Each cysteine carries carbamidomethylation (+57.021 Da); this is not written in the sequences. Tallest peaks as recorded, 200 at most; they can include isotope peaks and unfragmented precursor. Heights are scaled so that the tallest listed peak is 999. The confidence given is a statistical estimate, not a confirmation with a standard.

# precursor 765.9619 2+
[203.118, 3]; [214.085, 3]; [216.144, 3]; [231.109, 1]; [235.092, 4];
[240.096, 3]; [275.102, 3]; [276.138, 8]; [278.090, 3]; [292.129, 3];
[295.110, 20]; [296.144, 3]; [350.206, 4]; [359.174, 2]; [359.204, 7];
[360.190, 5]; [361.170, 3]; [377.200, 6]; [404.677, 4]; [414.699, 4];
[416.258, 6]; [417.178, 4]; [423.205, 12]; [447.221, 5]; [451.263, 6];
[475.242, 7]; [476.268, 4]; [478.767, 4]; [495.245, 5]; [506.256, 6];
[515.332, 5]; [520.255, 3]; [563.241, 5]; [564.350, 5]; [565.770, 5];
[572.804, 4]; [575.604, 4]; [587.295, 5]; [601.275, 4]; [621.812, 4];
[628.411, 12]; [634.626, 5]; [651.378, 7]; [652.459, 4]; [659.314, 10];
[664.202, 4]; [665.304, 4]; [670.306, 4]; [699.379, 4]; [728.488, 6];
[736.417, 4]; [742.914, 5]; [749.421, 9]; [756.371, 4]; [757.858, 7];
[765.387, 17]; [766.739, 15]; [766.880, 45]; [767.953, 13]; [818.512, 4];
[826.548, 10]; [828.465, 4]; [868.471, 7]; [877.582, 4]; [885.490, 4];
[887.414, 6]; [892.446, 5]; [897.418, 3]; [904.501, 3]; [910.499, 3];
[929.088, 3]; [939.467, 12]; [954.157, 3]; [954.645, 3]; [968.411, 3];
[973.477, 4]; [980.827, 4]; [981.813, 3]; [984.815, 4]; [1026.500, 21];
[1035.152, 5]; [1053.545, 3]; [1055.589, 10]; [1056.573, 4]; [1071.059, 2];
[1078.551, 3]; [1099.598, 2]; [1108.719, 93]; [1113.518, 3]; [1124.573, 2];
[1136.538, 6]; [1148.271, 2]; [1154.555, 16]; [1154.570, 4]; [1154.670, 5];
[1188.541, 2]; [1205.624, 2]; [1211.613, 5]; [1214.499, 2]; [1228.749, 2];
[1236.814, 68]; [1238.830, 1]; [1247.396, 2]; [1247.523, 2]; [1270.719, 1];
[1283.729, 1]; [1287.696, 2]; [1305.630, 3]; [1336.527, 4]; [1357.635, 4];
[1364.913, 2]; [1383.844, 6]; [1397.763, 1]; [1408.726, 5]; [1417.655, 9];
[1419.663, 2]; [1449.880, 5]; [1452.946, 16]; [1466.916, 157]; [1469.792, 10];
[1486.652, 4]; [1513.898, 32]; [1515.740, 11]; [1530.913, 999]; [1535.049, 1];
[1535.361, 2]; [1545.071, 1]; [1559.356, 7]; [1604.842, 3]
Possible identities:
1. FM(+15.99)KPGKVVLVLAGR [fairly high, 90%]
Mods: oxidation on M2
Theoretical neutral mass: 1529.9116 Da
Share of listed intensity explained: 62%
Cleavages seen: 10 of 13
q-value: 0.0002
Source protein: Large ribosomal subunit protein eL27 (Rpl27, P61358)
Observed mass: 1529.909 Da
Order taken from the database: A12-R14
Peaks accounted for:
416.26  y4
515.33  y5
628.41  y6
826.55  y8
954.65  y9
1108.72  y11
1236.81  y12
1383.84  y13
295.11  b2
423.21  b3
520.26  b4
1228.75  b11
359.20  b3-CH4SO
1530.91  parent

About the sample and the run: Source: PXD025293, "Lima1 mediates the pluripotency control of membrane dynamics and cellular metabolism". Derived from Mus musculus. Experimental condition: treatment: proximity-dependent biotinylation of Lima1 interactors; extract: anti-biotin antibody enrichment of biotinylated peptides. Digestion of the proteins employed trypsin. The instrument was timsTOF Pro. Where isotope peaks gave a fragment's charge, it was converted to its singly charged m/z.